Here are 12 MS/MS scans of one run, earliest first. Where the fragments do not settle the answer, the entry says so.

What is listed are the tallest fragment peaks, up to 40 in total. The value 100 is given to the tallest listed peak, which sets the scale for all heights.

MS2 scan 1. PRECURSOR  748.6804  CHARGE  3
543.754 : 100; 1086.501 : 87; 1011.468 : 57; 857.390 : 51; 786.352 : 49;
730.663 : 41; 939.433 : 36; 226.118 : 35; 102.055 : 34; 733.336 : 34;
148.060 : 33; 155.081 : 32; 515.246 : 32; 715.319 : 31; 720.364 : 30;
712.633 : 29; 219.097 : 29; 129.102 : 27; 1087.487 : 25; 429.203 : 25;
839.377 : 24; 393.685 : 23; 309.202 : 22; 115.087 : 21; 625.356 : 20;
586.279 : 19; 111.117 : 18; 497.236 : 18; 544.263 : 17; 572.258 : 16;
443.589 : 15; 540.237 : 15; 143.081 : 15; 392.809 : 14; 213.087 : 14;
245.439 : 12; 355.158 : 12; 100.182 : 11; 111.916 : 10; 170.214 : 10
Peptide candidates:
#1 AAEKDEAAAATEPGAGAADKEAAE, fairly high, 90%
Molecular formula: C91H146N26O40
Observed mass: 2243.019 Da
What each peak is: 148.060 [y1], 219.097 [y2], 733.336 [y7], 1086.501 [y12], 543.754 [y12 2+], 143.081 [b2], 515.246 [b5], 715.319 [b7], 786.352 [b8], 393.685 [b8 2+], 857.390 [b9], 429.203 [b9 2+], 497.236 [b5-H2O], 839.377 [b9-H2O], 1011.468 [b11-H2O], 115.087 [a2], 155.081 [internal-PG], 226.118 [internal-PGA], 355.158 [internal-EPGA], 102.055 [imm(E)]

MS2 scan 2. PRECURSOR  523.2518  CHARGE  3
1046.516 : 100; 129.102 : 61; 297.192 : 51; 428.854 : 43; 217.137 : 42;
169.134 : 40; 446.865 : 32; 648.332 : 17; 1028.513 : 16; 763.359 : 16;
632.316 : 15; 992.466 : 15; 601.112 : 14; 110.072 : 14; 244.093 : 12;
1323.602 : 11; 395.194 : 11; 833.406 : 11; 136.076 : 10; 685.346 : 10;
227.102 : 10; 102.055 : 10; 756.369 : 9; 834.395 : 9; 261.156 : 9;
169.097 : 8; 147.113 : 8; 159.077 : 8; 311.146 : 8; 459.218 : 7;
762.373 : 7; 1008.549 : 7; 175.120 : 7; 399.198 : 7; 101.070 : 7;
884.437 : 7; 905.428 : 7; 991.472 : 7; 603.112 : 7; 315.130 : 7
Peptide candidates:
#1 IMSSSASAANGNDSKK, fairly high, 90%
Molecular formula: C61H106N20O26S
Observed mass: 1566.734 Da
What each peak is: 147.113 [y1], 648.332 [y6], 762.373 [y7], 833.406 [y8], 991.472 [y10], 1323.602 [y14], 129.102 [y1-H2O], 217.137 [a2]

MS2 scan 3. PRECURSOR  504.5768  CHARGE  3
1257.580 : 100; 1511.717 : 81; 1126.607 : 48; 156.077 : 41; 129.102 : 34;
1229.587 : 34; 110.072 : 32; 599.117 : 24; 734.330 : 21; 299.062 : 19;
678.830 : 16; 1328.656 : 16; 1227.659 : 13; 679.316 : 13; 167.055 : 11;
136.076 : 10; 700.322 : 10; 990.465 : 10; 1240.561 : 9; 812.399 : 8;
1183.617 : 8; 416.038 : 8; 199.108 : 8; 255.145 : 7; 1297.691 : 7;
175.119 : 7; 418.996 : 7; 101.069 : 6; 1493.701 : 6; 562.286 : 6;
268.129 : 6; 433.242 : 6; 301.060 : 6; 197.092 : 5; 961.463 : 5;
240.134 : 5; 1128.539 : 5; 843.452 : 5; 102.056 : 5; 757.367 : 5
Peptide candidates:
#1 RETSPEQRGSEVH, fairly high, 90%
Molecular formula: C60H98N22O24
Observed mass: 1510.709 Da
What each peak is: 156.077 [y1], 255.145 [y2], 812.399 [y7], 700.322 [b6], 1128.539 [b10], 1257.580 [b11], 678.830 [b12 2+], 1240.561 [b11-NH3], 1229.587 [a11], 1511.717 [parent], 102.056 [imm(E)], 110.072 [imm(H)]

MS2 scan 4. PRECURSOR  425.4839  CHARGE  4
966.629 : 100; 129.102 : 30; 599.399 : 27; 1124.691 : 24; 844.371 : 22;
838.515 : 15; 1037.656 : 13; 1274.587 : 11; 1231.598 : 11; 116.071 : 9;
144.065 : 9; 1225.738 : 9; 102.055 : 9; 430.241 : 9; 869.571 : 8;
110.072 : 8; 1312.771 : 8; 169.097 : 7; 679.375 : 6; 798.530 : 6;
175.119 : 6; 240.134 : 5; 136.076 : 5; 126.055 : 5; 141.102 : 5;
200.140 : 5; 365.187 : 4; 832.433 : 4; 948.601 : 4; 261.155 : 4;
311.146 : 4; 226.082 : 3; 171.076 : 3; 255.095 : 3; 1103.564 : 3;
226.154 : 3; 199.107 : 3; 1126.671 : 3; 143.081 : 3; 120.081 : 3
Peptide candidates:
#1 (+42.01)-TENSTSAPAAKPKRAK, high, 99%
Molecular formula: C71H123N23O25
Observed mass: 1697.906 Da
What each peak is: 599.399 [y5], 798.530 [y7], 869.571 [y8], 966.629 [y9], 1037.656 [y10], 1124.691 [y11], 1225.738 [y12], 1312.771 [y13], 144.065 [b1], 129.102 [y1-H2O], 200.140 [y2-H2O], 255.095 [b2-H2O], 116.071 [a1], 141.102 [internal-AP-CO], 143.081 [internal-AA], 169.097 [internal-AP], 226.154 [internal-KP], 240.134 [internal-APA], 102.055 [imm(E)]

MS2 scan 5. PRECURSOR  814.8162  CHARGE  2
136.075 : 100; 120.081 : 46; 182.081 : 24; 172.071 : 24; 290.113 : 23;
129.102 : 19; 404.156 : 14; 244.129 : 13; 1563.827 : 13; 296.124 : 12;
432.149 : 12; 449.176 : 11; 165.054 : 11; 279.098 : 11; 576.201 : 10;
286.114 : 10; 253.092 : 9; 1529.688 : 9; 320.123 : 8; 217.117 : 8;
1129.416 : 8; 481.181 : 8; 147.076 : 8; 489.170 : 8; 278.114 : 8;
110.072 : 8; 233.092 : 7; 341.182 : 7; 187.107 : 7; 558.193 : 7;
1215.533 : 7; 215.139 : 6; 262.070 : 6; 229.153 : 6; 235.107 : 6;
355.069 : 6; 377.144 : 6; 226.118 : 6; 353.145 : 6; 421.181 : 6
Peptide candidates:
#1 GGGNYGSGSYNDFGNY, fairly high, 90%
Molecular formula: C70H89N19O27
Observed mass: 1627.618 Da
What each peak is: 182.081 [y1], 296.124 [y2], 353.145 [y3], 172.071 [b3], 286.114 [b4], 449.176 [b5], 1129.416 [b12], 278.114 [y2-H2O], 279.098 [y2-NH3], 432.149 [b5-NH3], 489.170 [b6-NH3], 576.201 [b7-NH3], 421.181 [a5], 320.123 [internal-DFG], 377.144 [internal-NDF], 120.081 [imm(F)], 136.075 [imm(Y)]

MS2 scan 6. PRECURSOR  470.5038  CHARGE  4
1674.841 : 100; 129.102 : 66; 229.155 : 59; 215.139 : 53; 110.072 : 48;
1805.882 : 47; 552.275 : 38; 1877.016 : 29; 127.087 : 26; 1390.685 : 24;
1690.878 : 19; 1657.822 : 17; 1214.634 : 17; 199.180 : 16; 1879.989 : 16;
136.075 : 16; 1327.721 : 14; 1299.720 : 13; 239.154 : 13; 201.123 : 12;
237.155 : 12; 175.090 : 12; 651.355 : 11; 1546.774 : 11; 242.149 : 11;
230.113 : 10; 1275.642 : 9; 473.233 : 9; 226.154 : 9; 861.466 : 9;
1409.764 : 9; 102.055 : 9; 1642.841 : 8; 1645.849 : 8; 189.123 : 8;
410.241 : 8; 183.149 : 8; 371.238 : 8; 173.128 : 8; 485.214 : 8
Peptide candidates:
#1 TQKKAEVEGKDLPEHAV, fairly high, 90%
Molecular formula: C81H135N23O28
Observed mass: 1877.986 Da
What each peak is: 189.123 [y2], 552.275 [y5], 230.113 [b2], 1214.634 [b11], 1327.721 [b12], 1690.878 [b15], 1299.720 [a12], 102.055 [imm(E)], 110.072 [imm(H)]

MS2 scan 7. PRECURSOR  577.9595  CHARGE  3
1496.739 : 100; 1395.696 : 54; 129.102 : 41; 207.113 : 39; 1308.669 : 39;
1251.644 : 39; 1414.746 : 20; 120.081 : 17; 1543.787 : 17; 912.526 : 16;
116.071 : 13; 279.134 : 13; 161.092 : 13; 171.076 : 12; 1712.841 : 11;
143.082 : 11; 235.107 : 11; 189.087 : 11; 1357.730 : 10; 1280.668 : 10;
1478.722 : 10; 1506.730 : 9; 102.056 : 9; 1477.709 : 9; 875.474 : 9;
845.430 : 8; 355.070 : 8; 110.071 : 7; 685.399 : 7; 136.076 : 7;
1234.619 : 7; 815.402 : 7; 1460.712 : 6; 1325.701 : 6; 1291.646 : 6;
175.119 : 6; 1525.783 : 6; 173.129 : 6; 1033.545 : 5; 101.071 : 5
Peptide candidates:
#1 STEGPNLVTRC(+57.02)KDALA, fairly high, 90%
Molecular formula: C71H122N22O26S
Observed mass: 1730.857 Da
What each peak is: 1033.545 [y9], 1357.730 [y12], 1414.746 [y13], 1543.787 [y14], 189.087 [b2], 1525.783 [y14-H2O], 171.076 [b2-H2O], 161.092 [a2], 102.056 [imm(E)]

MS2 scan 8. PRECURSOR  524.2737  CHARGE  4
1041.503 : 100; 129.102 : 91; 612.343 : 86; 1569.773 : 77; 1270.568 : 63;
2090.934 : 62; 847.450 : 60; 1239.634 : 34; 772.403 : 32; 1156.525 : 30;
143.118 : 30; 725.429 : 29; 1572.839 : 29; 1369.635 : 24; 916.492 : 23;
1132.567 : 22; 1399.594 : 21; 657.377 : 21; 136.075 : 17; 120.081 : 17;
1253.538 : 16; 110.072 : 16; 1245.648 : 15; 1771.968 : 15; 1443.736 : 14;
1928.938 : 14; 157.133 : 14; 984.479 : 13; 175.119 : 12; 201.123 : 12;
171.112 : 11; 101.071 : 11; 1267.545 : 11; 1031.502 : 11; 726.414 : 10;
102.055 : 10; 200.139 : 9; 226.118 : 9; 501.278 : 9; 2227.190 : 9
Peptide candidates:
#1 RVLQDLVNDGPDDRPAGTR, high, 99%
Molecular formula: C86H144N30O31
Observed mass: 2093.066 Da
What each peak is: 175.119 [y1], 501.278 [y5], 657.377 [y6], 772.403 [y7], 984.479 [y9], 1041.503 [y10], 1156.525 [y11], 1270.568 [y12], 1369.635 [y13], 612.343 [b5], 725.429 [b6], 1253.538 [y12-NH3], 120.081 [b2-NH3 2+], 226.118 [internal-PAG], 101.071 [imm(Q)]

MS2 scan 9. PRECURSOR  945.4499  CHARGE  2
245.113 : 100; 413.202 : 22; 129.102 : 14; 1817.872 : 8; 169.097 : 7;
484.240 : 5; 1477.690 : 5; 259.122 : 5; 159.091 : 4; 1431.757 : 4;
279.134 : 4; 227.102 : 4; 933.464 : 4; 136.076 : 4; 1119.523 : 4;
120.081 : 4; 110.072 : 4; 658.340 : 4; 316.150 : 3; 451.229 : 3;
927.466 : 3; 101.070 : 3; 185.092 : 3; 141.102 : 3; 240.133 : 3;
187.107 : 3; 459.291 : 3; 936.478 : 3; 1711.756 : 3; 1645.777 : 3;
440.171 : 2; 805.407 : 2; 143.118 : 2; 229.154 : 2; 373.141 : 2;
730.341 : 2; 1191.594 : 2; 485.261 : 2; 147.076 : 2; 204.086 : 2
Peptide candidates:
#1 AVTKEEFQGEWTAPAPE, high, 99%
Molecular formula: C85H124N20O29
Observed mass: 1888.885 Da
What each peak is: 245.113 [y2], 316.150 [y3], 413.202 [y4], 484.240 [y5], 658.340 [b6], 805.407 [b7], 933.464 [b8], 1119.523 [b10], 1477.690 [b13], 1645.777 [b15], 227.102 [y2-H2O], 730.341 [b13-H2O 2+], 143.118 [a2], 141.102 [internal-AP-CO], 169.097 [internal-AP], 240.133 [internal-APA], 101.070 [imm(Q)], 120.081 [imm(F)], 159.091 [imm(W)]

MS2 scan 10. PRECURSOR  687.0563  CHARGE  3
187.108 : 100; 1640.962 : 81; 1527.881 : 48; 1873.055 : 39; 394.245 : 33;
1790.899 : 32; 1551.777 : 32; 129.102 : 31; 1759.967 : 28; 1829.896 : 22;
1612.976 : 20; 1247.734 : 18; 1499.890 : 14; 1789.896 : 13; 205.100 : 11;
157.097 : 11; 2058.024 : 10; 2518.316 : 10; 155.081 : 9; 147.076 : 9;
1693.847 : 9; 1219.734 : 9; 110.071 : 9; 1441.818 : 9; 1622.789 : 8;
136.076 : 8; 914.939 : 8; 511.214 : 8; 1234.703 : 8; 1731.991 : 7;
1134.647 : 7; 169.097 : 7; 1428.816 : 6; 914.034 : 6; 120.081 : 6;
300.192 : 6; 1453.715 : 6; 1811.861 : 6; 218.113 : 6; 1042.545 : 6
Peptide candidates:
#1 TMPPAKPQPPARPPPPVLPA, low, 60%
#2 something else, low, 40%
Observed mass: 2058.147 Da
What each peak is: 187.108 [y2], 300.192 [y3], 914.034 [y18 2+], 1759.967 [b17], 1873.055 [b18], 169.097 [y2-H2O], 205.100 [a2], 394.245 [internal-PPAK]

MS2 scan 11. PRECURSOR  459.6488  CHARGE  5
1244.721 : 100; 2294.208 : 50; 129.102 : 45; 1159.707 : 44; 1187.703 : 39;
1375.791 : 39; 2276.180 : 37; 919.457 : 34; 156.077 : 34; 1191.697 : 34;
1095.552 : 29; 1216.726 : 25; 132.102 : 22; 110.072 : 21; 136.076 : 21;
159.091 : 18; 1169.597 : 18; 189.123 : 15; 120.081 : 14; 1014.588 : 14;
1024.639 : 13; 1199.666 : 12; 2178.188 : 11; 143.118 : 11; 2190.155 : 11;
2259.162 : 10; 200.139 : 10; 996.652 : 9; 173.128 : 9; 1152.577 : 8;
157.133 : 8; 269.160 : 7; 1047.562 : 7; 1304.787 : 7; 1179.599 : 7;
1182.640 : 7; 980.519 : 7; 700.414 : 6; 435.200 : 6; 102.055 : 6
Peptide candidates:
#1 NIRKPNEGADGQWKKGFVLH, fairly high, 90%
Molecular formula: C103H160N32O28
Observed mass: 2293.208 Da
What each peak is: 156.077 [y1], 269.160 [y2], 700.414 [y6], 1014.588 [y8], 1199.666 [y10], 980.519 [b9], 1095.552 [b10], 1152.577 [b11], 1182.640 [y10-NH3], 200.139 [a2], 2294.208 [parent], 102.055 [imm(E)], 110.072 [imm(H)], 120.081 [imm(F)], 159.091 [imm(W)]

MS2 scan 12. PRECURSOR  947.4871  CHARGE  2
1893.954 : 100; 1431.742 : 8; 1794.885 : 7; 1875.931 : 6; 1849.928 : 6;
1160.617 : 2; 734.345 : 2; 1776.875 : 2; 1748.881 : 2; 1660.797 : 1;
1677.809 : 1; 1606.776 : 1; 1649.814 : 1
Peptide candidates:
#1 TVFDRDNNRVGFANAVV, fairly high, 90%
Molecular formula: C82H128N26O26
Observed mass: 1892.960 Da
What each peak is: 1160.617 [y11], 1431.742 [y13], 734.345 [b6], 1606.776 [b14], 1677.809 [b15], 1776.875 [b16], 1649.814 [a15], 1748.881 [a16], 1893.954 [parent]

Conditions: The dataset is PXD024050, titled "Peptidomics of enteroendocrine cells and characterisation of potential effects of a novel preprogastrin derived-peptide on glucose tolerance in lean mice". The specimen is from Mus musculus. No protease was used to prepare these peptides. Instrument | Q Exactive.